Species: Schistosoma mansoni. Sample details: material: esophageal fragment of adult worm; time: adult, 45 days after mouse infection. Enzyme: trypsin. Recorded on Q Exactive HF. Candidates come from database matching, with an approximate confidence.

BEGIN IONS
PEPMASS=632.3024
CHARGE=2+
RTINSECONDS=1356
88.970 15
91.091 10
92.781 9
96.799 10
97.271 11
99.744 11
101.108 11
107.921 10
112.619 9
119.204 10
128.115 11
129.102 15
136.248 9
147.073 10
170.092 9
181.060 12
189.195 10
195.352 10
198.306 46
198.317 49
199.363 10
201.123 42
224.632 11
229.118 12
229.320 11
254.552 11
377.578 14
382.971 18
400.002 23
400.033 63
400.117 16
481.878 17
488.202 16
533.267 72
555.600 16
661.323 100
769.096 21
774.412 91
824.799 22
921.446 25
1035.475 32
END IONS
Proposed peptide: VENM[Oxidation]IQTQER
Match confidence: 99%
Other contenders: n/a
Mass error: -1.8 ppm
Explained intensity: 40%
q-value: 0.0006
Source protein: Phosphatidylinositol transfer protein (A0A3Q0KMP2)
Protein's organism: Schistosoma mansoni
Precursor neutral mass: 1262.590 Da
Order taken from the database: V1-E2, T7-R10
Fragment annotation: 661.323 y5; 774.412 y6; 533.267 y4; 201.123 a2; 1035.475 y8; 921.446 y7; 229.118 b2